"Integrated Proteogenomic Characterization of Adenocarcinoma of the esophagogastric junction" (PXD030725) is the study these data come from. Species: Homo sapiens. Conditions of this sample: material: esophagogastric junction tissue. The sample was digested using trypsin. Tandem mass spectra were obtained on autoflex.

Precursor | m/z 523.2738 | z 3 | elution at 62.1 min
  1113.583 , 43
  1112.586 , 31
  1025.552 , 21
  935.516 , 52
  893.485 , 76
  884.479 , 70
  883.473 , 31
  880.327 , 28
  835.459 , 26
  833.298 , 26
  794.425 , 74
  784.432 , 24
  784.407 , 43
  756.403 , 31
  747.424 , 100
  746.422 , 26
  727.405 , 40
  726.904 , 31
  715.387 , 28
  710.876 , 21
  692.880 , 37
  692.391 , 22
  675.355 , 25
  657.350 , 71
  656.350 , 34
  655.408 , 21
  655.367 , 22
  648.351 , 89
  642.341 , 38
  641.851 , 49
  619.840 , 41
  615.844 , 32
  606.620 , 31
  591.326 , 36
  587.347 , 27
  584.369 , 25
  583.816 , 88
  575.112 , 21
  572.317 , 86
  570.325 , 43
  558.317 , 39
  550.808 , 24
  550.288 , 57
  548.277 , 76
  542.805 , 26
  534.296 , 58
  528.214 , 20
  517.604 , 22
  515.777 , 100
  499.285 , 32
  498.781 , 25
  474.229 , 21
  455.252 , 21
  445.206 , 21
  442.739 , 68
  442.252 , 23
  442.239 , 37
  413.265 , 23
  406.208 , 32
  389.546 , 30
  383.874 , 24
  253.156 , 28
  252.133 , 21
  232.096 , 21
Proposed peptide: FPAEIHVVHLSTAF
Estimated confidence: high, 98%
Mods: none | Chemical formula: C75H110N18O19 | Monoisotopic mass: 1566.8195 Da | Mass error: -12.7 ppm | Intensity explained: 24% | Cleavages seen: 7 of 13 | Organism: Homo sapiens | Order not fixed by the main ion series: P2-E4, I5-V7, T12-F14
Peak annotations: 675.355 = y6, 710.876 = y13++, 445.206 = b4, 794.425 = b7, 893.485 = b8, 515.777 = b9++, 572.317 = b10++, 615.844 = b11++, 756.403 = y7-H2O, 657.350 = b12-H2O++, 692.880 = b13-H2O++, 517.604 = prec-NH3+++